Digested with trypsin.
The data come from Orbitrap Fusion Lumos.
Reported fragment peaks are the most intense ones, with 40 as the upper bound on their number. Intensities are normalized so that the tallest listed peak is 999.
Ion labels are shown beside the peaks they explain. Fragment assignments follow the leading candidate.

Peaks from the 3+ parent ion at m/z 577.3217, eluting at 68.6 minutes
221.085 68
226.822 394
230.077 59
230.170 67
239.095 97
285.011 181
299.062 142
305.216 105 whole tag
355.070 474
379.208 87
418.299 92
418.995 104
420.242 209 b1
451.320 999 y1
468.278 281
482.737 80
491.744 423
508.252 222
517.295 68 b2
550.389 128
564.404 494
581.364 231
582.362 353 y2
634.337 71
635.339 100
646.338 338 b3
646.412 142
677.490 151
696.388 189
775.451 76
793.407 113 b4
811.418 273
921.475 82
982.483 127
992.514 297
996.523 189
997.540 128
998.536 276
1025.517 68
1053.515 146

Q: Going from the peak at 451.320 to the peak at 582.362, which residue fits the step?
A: Observed difference: 131.042. Matching residue: methionine (M). Residue mass: 131.040.

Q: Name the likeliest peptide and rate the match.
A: [TMTpro]-DPEFQNIMK[TMTpro] - 0.99
Likely co-fragmented peptide: [TMTpro]-YIDDNGALLK[TMTpro], charge 3, m/z 577.34; its peaks: 564.40 (y2); 581.36 (b2); 677.49 (y3); 696.39 (b3); 811.42 (b4); 982.48 (b6); 1053.52 (b7)